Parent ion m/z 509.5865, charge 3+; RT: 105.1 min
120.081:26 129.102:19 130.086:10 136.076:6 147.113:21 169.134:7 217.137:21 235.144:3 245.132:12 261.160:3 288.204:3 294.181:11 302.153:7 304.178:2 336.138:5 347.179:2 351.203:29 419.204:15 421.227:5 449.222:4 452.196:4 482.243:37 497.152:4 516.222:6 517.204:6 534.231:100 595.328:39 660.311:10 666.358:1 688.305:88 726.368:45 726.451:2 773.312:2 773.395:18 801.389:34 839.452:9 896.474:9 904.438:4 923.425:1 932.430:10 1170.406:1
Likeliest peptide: RFDDPGLMLMGFK (0.99)
Modifications: none | Mass error: -2.9 ppm | Matched intensity: 93% | Protein: X-ray repair cross-complementing protein 6 (XRCC6, P12956) | Order not fixed by the main ion series: R1-F2
Matched peaks:
120.081 26 immonium F
129.102 19 y1-H2O
130.086 10 y1-NH3
136.076 6 ?
147.113 21 y1
169.134 7 ?
217.137 21 internal LM-CO
235.144 3 ?
245.132 12 internal LM
261.160 3 ?
288.204 3 ?
294.181 11 y2
302.153 7 internal GLM
304.178 2 b2
336.138 5 internal MGF
347.179 2 ?
351.203 29 y3
419.204 15 b3
421.227 5 ?
449.222 4 internal LMGF
452.196 4 ?
482.243 37 y4
497.152 4 ?
516.222 6 b4-H2O
517.204 6 b4-NH3
534.231 100 b4
595.328 39 y5
660.311 10 a6
666.358 1 ?
688.305 88 b6
726.368 45 y6
726.451 2 ?
773.312 2 ?
773.395 18 a7
801.389 34 b7
839.452 9 y7
896.474 9 y8
904.438 4 a8
923.425 1 ?
932.430 10 b8
1170.406 1 ?

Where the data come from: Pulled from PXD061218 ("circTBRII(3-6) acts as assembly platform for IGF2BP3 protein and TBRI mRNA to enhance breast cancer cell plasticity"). Sample organism: Homo sapiens. Sample details: strain: MDA-MB-231; material: cell lysate; extract: RNA pull-down with biotinylated antisense probe, on-bead tryptic digest. Protein cleavage by trypsin. Run on Orbitrap Exploris 480, fragmented with HCD.